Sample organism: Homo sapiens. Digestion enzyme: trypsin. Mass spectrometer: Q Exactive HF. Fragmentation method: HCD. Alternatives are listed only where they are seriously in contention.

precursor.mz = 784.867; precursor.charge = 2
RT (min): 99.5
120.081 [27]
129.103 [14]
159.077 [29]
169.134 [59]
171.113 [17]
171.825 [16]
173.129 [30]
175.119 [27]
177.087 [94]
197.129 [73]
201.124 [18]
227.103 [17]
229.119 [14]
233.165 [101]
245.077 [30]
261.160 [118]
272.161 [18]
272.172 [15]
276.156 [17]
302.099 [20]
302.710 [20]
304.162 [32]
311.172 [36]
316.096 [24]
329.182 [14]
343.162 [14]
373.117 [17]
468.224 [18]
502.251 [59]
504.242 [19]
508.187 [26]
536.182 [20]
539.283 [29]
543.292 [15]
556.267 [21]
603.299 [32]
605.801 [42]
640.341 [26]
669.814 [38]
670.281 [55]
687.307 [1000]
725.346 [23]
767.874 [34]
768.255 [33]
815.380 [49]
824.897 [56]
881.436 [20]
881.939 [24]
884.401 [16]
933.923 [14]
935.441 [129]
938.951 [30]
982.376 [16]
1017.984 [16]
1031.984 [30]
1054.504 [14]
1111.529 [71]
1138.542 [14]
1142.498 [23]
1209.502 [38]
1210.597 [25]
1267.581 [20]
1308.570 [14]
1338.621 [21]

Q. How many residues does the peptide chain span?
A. Length: 14 residues.

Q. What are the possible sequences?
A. IFVGGLS[Phospho]PDTPEEK
Probability: 99%

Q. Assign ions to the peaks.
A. immonium F (120.081); y_1-H2O (129.103); a_2 (233.165); b_2 (261.160); y_2 (276.156); y_4 (502.251); y_11-H3PO4++ (556.267); y_5 (603.299); y_12-H3PO4++ (605.801); y_7 (815.380); y_8-H3PO4 (884.401); y_8 (982.376); y_10-H3PO4 (1054.504); y_11-H3PO4 (1111.529); y_11 (1209.502); y_12-H3PO4 (1210.597); y_12 (1308.570)

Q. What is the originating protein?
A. Heterogeneous nuclear ribonucleoprotein D0 (HNRNPD, Q14103), residues 184 to 197.

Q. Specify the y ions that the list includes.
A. y2, y4, y5, y7, y8, y11 and y12.